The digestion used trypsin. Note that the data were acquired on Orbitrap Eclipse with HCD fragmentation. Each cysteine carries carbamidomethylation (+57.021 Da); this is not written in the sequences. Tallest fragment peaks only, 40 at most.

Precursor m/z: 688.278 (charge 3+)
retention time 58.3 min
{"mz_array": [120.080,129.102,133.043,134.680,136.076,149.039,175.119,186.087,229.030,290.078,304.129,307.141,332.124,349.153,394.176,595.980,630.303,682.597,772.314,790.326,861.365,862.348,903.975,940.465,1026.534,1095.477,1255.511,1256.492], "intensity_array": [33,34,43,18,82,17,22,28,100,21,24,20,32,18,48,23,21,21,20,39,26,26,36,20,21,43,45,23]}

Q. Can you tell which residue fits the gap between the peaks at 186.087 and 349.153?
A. Spacing 163.066 -> tyrosine (Y), residue mass 163.063.

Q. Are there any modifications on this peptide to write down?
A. No modification to report.

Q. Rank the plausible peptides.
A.
1. QGYACEVCSFACHVSCK | 0.99

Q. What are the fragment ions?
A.
y_2 307.141
y_3 394.176
y_5 630.303
y_6 790.326
y_7 861.365
y_9 1095.477
y_10 1255.511
b_2 186.087
b_3 349.153
y_1-H2O 129.102
y_6-H2O 772.314
b_3-NH3 332.124
b_11-NH3 1256.492
precursor-NH3+++ 682.597
internal CE 290.078
immonium F 120.080
immonium C(cam) 133.043
immonium Y 136.076